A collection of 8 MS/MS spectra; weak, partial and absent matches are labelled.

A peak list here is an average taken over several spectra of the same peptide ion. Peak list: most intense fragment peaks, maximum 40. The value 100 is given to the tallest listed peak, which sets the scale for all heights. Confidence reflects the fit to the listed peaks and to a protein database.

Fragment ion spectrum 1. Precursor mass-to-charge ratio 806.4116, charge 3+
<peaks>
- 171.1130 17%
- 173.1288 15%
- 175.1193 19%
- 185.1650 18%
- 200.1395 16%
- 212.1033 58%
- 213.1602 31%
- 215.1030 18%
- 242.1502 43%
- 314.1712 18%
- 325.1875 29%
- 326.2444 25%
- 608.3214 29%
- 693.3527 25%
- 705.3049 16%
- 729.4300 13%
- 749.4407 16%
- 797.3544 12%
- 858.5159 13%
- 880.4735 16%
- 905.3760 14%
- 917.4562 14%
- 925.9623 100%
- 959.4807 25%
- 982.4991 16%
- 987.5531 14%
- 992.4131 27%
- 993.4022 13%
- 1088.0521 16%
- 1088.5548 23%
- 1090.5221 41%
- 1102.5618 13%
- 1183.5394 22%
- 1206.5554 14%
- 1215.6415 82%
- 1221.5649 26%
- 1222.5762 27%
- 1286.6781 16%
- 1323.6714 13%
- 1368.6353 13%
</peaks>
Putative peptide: GALPN(deam)IPGMELTDNLMAFVERK
Match confidence: fairly high, 90%
Assignments:
<peaks>
- 171.1130 17% ?
- 173.1288 15% ?
- 175.1193 19% ?
- 185.1650 18% ?
- 200.1395 16% ?
- 212.1033 58% ?
- 213.1602 31% ?
- 215.1030 18% ?
- 242.1502 43% b(3)
- 314.1712 18% ?
- 325.1875 29% ?
- 326.2444 25% ?
- 608.3214 29% ?
- 693.3527 25% ?
- 705.3049 16% ?
- 729.4300 13% ?
- 749.4407 16% y(6)
- 797.3544 12% ?
- 858.5159 13% ?
- 880.4735 16% y(7)
- 905.3760 14% ?
- 917.4562 14% y(16)-NH3^2
- 925.9623 100% y(16)^2
- 959.4807 25% ?
- 982.4991 16% y(17)^2
- 987.5531 14% ?
- 992.4131 27% ?
- 993.4022 13% ?
- 1088.0521 16% ?
- 1088.5548 23% y(19)^2
- 1090.5221 41% ?
- 1102.5618 13% ?
- 1183.5394 22% ?
- 1206.5554 14% ?
- 1215.6415 82% ?
- 1221.5649 26% ?
- 1222.5762 27% ?
- 1286.6781 16% ?
- 1323.6714 13% y(11)
- 1368.6353 13% ?
</peaks>

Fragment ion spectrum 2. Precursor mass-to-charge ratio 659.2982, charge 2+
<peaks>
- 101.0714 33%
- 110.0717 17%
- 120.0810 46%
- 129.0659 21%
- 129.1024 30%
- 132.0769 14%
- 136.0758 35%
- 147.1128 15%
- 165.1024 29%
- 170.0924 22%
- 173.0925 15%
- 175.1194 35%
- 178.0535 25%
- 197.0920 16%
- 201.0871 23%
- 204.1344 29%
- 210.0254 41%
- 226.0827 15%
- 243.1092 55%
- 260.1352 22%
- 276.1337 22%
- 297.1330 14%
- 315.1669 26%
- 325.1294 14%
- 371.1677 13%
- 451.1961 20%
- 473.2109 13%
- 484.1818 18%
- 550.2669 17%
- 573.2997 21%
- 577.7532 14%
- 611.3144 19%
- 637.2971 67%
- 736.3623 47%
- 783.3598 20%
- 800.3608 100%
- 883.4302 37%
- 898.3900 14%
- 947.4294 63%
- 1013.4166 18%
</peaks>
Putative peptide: GANQFYSVM(ox)ER
Match confidence: high, 99%
Assignments:
<peaks>
- 101.0714 33% a(2)
- 110.0717 17% ?
- 120.0810 46% Imm-F
- 129.0659 21% b(2)
- 129.1024 30% ?
- 132.0769 14% ?
- 136.0758 35% Imm-Y
- 147.1128 15% ?
- 165.1024 29% ?
- 170.0924 22% ?
- 173.0925 15% ?
- 175.1194 35% y(1)
- 178.0535 25% ?
- 197.0920 16% ?
- 201.0871 23% ?
- 204.1344 29% ?
- 210.0254 41% ?
- 226.0827 15% b(3)-NH3
- 243.1092 55% b(3)
- 260.1352 22% ?
- 276.1337 22% internal QF
- 297.1330 14% ?
- 315.1669 26% ?
- 325.1294 14% ?
- 371.1677 13% b(4)
- 451.1961 20% y(3)
- 473.2109 13% ?
- 484.1818 18% ?
- 550.2669 17% y(4)
- 573.2997 21% y(5)-CH4SO
- 577.7532 14% ?
- 611.3144 19% ?
- 637.2971 67% y(5)
- 736.3623 47% y(6)-CH4SO
- 783.3598 20% ?
- 800.3608 100% y(6)
- 883.4302 37% y(7)-CH4SO
- 898.3900 14% ?
- 947.4294 63% y(7)
- 1013.4166 18% ?
</peaks>

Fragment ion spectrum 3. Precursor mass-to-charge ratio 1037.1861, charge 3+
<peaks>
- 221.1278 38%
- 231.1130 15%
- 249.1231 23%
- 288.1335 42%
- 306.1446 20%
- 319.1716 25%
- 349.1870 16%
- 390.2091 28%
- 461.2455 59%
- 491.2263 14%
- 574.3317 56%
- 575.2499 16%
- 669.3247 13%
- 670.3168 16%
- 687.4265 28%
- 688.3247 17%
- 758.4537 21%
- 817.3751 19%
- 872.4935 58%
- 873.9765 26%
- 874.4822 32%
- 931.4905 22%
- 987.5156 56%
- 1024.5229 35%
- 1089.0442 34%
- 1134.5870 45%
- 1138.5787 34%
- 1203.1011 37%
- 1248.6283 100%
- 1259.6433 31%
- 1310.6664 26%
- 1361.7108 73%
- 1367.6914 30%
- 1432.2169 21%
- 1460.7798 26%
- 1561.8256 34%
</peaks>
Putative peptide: FTGANTLEVEGEN(deam)GKTVINFDNAIIAAGSR
Match confidence: high, 99%
Assignments:
<peaks>
- 221.1278 38% a(2)
- 231.1130 15% b(2)-H2O
- 249.1231 23% b(2)
- 288.1335 42% b(3)-H2O
- 306.1446 20% b(3)
- 319.1716 25% y(3)
- 349.1870 16% ?
- 390.2091 28% y(4)
- 461.2455 59% y(5)
- 491.2263 14% b(5)
- 574.3317 56% y(6)
- 575.2499 16% b(6)-NH3
- 669.3247 13% ?
- 670.3168 16% ?
- 687.4265 28% ?
- 688.3247 17% b(7)-NH3
- 758.4537 21% y(8)
- 817.3751 19% b(8)-NH3
- 872.4935 58% y(9)
- 873.9765 26% y(17)^2
- 874.4822 32% y(17)^2+i
- 931.4905 22% ?
- 987.5156 56% y(10)
- 1024.5229 35% y(20)^2
- 1089.0442 34% y(21)^2
- 1134.5870 45% y(11)
- 1138.5787 34% y(22)^2
- 1203.1011 37% y(23)^2
- 1248.6283 100% y(12)
- 1259.6433 31% y(24)^2
- 1310.6664 26% ?
- 1361.7108 73% y(13)
- 1367.6914 30% ?
- 1432.2169 21% ?
- 1460.7798 26% y(14)
- 1561.8256 34% y(15)
</peaks>

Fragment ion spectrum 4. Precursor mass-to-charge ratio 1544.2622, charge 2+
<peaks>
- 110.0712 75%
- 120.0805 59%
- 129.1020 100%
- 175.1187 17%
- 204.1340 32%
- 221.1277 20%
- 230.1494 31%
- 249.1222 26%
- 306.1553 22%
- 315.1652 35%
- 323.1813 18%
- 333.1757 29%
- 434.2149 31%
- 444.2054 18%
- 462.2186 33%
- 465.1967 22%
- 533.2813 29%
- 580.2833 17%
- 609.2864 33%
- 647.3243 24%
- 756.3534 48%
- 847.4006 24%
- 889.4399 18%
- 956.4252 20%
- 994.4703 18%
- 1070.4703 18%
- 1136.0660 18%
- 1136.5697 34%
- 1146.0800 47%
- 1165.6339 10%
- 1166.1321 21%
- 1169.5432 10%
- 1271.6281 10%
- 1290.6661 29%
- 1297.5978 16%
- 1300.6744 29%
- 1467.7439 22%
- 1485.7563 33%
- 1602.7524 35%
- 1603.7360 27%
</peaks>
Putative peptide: FTDTKGKEQHVTIPAHQVNAEFFEEGK
Match confidence: high, 99%
Assignments:
<peaks>
- 110.0712 75% Imm-H
- 120.0805 59% Imm-F
- 129.1020 100% y(1)-H2O
- 175.1187 17% ?
- 204.1340 32% y(2)
- 221.1277 20% a(2)
- 230.1494 31% internal TK
- 249.1222 26% b(2)
- 306.1553 22% internal PAH
- 315.1652 35% y(3)-H2O
- 323.1813 18% ?
- 333.1757 29% y(3)
- 434.2149 31% internal PAHQ
- 444.2054 18% y(4)-H2O
- 462.2186 33% y(4)
- 465.1967 22% b(4)
- 533.2813 29% internal PAHQV
- 580.2833 17% ?
- 609.2864 33% y(5)
- 647.3243 24% internal PAHQVN
- 756.3534 48% y(6)
- 847.4006 24% ?
- 889.4399 18% b(8)-H2O
- 956.4252 20% y(8)
- 994.4703 18% ?
- 1070.4703 18% y(9)
- 1136.0660 18% ?
- 1136.5697 34% ?
- 1146.0800 47% ?
- 1165.6339 10% ?
- 1166.1321 21% ?
- 1169.5432 10% y(10)
- 1271.6281 10% b(11)
- 1290.6661 29% ?
- 1297.5978 16% y(11)
- 1300.6744 29% ?
- 1467.7439 22% b(13)-H2O
- 1485.7563 33% b(13)
- 1602.7524 35% y(14)
- 1603.7360 27% y(14)+i
</peaks>

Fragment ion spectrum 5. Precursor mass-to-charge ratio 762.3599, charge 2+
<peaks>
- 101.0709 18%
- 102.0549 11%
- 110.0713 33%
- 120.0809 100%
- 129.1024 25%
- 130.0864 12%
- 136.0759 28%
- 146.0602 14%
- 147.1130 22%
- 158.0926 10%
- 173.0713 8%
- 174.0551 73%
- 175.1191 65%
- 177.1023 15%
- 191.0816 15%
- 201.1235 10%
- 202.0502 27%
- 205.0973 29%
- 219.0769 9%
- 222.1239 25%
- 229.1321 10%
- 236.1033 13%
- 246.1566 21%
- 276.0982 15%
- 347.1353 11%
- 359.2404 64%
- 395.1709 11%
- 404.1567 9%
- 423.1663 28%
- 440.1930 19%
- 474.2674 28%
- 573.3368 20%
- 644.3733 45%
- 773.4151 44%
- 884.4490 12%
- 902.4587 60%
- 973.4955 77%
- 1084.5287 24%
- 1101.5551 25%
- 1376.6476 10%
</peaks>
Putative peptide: FGW(diox)QAEEAVDIAR
Match confidence: high, 99%
Assignments:
<peaks>
- 101.0709 18% Imm-Q
- 102.0549 11% Imm-E
- 110.0713 33% ?
- 120.0809 100% Imm-F
- 129.1024 25% ?
- 130.0864 12% ?
- 136.0759 28% ?
- 146.0602 14% ?
- 147.1130 22% ?
- 158.0926 10% y(1)-NH3
- 173.0713 8% ?
- 174.0551 73% ?
- 175.1191 65% y(1)
- 177.1023 15% a(2)
- 191.0816 15% ?
- 201.1235 10% ?
- 202.0502 27% ?
- 205.0973 29% b(2)
- 219.0769 9% ?
- 222.1239 25% ?
- 229.1321 10% y(2)-NH3
- 236.1033 13% ?
- 246.1566 21% y(2)
- 276.0982 15% internal GW(diox)
- 347.1353 11% internal W(diox)Q
- 359.2404 64% y(3)
- 395.1709 11% a(3)
- 404.1567 9% internal GW(diox)Q
- 423.1663 28% b(3)
- 440.1930 19% ?
- 474.2674 28% y(4)
- 573.3368 20% y(5)
- 644.3733 45% y(6)
- 773.4151 44% y(7)
- 884.4490 12% y(8)-H2O
- 902.4587 60% y(8)
- 973.4955 77% y(9)
- 1084.5287 24% y(10)-NH3
- 1101.5551 25% y(10)
- 1376.6476 10% y(12)
</peaks>

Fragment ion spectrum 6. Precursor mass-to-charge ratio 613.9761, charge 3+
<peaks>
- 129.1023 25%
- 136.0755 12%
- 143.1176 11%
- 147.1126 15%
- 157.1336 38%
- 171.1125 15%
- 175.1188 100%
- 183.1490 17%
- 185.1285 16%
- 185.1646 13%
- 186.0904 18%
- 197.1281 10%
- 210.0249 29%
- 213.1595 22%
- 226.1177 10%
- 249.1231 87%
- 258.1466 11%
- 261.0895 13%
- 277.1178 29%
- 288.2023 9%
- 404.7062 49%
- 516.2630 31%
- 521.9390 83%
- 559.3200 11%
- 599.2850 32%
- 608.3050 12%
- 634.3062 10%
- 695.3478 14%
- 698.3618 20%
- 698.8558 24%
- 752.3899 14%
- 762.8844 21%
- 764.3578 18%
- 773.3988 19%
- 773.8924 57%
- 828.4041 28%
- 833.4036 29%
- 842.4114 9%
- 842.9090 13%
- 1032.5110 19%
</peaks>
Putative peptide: FEPIRPYEFTGRGDR
Match confidence: fairly high, 90%
Assignments:
<peaks>
- 129.1023 25% ?
- 136.0755 12% Imm-Y
- 143.1176 11% ?
- 147.1126 15% ?
- 157.1336 38% ?
- 171.1125 15% ?
- 175.1188 100% y(1)
- 183.1490 17% ?
- 185.1285 16% ?
- 185.1646 13% ?
- 186.0904 18% ?
- 197.1281 10% ?
- 210.0249 29% ?
- 213.1595 22% ?
- 226.1177 10% ?
- 249.1231 87% a(2)
- 258.1466 11% ?
- 261.0895 13% ?
- 277.1178 29% b(2)
- 288.2023 9% ?
- 404.7062 49% y(7)^2
- 516.2630 31% ?
- 521.9390 83% y(13)^3
- 559.3200 11% ?
- 599.2850 32% y(10)^2
- 608.3050 12% p-NH3^3
- 634.3062 10% ?
- 695.3478 14% ?
- 698.3618 20% ?
- 698.8558 24% ?
- 752.3899 14% ?
- 762.8844 21% ?
- 764.3578 18% ?
- 773.3988 19% y(13)-H2O^2
- 773.8924 57% y(13)-NH3^2
- 828.4041 28% ?
- 833.4036 29% b(14)^2
- 842.4114 9% ?
- 842.9090 13% ?
- 1032.5110 19% b(8)
</peaks>

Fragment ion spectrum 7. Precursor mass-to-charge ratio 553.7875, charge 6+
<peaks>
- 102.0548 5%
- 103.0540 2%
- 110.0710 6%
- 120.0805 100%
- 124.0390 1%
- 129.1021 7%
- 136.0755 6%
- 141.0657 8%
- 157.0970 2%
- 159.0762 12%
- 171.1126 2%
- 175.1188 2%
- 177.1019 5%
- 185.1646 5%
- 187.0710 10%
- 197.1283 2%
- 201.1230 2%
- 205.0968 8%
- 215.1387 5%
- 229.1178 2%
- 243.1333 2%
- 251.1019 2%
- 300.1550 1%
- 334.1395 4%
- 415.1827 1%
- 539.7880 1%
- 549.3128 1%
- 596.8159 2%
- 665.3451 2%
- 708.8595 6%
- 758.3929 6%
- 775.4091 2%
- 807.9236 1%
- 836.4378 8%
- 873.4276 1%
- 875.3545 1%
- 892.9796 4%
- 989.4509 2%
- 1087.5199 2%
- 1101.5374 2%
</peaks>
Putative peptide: FGELDYAHMKELVLGVVSHNFRPEFINR
Match confidence: fairly high, 90%
Assignments:
<peaks>
- 102.0548 5% Imm-E
- 103.0540 2% ?
- 110.0710 6% Imm-H
- 120.0805 100% Imm-F
- 124.0390 1% ?
- 129.1021 7% internal GV-CO
- 136.0755 6% Imm-Y
- 141.0657 8% ?
- 157.0970 2% internal GV
- 159.0762 12% internal GE-CO
- 171.1126 2% internal LG
- 175.1188 2% y(1)
- 177.1019 5% a(2)
- 185.1646 5% ?
- 187.0710 10% internal GE
- 197.1283 2% ?
- 201.1230 2% internal LD-CO
- 205.0968 8% b(2)
- 215.1387 5% internal EL-CO
- 229.1178 2% internal LD
- 243.1333 2% internal EL
- 251.1019 2% ?
- 300.1550 1% internal GEL
- 334.1395 4% b(3)
- 415.1827 1% internal GELD
- 539.7880 1% y(8)^2
- 549.3128 1% y(4)
- 596.8159 2% y(9)^2
- 665.3451 2% y(10)^2
- 708.8595 6% y(11)^2
- 758.3929 6% y(12)^2
- 775.4091 2% y(6)
- 807.9236 1% y(13)^2
- 836.4378 8% y(14)^2
- 873.4276 1% ?
- 875.3545 1% ?
- 892.9796 4% y(15)^2
- 989.4509 2% ?
- 1087.5199 2% ?
- 1101.5374 2% ?
</peaks>

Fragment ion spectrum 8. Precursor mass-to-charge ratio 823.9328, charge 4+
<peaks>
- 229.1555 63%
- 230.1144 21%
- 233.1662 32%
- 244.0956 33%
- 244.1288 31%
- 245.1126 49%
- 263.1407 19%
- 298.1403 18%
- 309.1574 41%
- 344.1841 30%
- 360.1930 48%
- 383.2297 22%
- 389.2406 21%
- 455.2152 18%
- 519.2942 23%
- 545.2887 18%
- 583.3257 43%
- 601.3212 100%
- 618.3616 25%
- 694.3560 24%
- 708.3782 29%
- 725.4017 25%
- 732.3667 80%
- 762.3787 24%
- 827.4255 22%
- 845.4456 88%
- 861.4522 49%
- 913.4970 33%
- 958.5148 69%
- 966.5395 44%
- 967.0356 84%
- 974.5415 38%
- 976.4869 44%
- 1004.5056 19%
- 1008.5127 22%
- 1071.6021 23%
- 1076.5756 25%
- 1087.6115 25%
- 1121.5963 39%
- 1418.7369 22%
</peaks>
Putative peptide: FIGMTEPSIIAAEPPN(deam)PLVNELIIMPDIEK
Match confidence: low, 50%
Other possibilities: FIGMTEPSIIAAEPPNPLVN(deam)ELIIMPDIEK, low, 40%
These differ only in where the modification sits.
Assignments (first sequence):
<peaks>
- 229.1555 63% ?
- 230.1144 21% ?
- 233.1662 32% a(2)
- 244.0956 33% internal NE
- 244.1288 31% y(4)-NH3^2
- 245.1126 49% ?
- 263.1407 19% ?
- 298.1403 18% internal AEP
- 309.1574 41% ?
- 344.1841 30% ?
- 360.1930 48% ?
- 383.2297 22% ?
- 389.2406 21% y(3)
- 455.2152 18% internal PDIE
- 519.2942 23% ?
- 545.2887 18% ?
- 583.3257 43% y(5)-H2O
- 601.3212 100% y(5)
- 618.3616 25% ?
- 694.3560 24% ?
- 708.3782 29% ?
- 725.4017 25% ?
- 732.3667 80% y(6)
- 762.3787 24% ?
- 827.4255 22% y(7)-H2O
- 845.4456 88% y(7)
- 861.4522 49% y(15)-NH3^2
- 913.4970 33% ?
- 958.5148 69% y(8)
- 966.5395 44% ?
- 967.0356 84% y(17)^2
- 974.5415 38% ?
- 976.4869 44% b(9)
- 1004.5056 19% ?
- 1008.5127 22% ?
- 1071.6021 23% y(9)
- 1076.5756 25% ?
- 1087.6115 25% ?
- 1121.5963 39% ?
- 1418.7369 22% ?
</peaks>

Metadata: The sample was sourced from Escherichia coli. Fragmentation: HCD.